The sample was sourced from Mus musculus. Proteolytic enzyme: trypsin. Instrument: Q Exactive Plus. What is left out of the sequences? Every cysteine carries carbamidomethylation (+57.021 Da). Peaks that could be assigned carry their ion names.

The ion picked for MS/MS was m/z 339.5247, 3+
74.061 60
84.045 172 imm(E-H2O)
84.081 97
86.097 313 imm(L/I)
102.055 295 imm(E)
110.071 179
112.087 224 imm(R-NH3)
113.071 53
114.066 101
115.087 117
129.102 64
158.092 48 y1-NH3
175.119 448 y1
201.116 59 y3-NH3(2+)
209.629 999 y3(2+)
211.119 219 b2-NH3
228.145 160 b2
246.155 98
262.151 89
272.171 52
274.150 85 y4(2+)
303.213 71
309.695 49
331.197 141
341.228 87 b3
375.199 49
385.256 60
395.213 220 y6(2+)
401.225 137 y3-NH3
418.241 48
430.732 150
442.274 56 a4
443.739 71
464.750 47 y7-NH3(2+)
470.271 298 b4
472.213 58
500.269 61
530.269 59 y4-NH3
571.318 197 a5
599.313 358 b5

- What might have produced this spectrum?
  ARLEESRR - very likely

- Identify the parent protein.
  Spectrin beta chain, non-erythrocytic 1 (Sptbn1, Q62261), residues 632 to 639; number of other genes with the same peptide: 1.

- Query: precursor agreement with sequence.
  Calculated m/z: 339.5247; error: 0.0 ppm.

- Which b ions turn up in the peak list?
  b2, b3, b4 and b5.